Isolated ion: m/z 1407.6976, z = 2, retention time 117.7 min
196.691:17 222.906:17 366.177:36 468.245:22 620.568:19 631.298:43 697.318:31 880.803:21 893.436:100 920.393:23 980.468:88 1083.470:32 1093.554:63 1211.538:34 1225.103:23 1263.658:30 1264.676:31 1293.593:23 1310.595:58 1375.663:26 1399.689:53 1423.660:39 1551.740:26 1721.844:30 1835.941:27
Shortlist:
* DHLHQTGMYQVIQGIISPVNDTYGK - near certain, 99%
Modified residues: none | Formula: C124H192N34O39S | Monoisotopic mass: 2813.3807 Da | Precursor mass error: -0.0 ppm | Intensity explained: 67% | Protein's organism: Homo sapiens | Measured neutral mass: 2813.381 Da | Residues whose order the peaks leave open: D1-L3, H4-Q5, T6-Y9, I12-Q13, G14-I15, P18-V19, N20-D21, T22-K25
Peaks accounted for: {"366.177": "b3", "468.245": "y4", "631.298": "b5", "697.318": "y6", "893.436": "y8", "980.468": "y9", "1083.470": "b9", "1093.554": "y10", "1211.538": "b10", "1225.103": "y22^2", "1263.658": "y12", "1310.595": "b11", "1551.740": "b13", "1721.844": "b15"}

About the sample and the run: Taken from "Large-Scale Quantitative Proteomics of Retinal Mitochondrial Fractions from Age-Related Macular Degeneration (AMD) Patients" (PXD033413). Sample organism: Homo sapiens. Sample details: material: retinal pigment epithelium, organelle-enriched fraction; clinical group: no AMD (Minnesota Grading System stage 1). Cleaved with trypsin. The measurements were made on Orbitrap Fusion Lumos.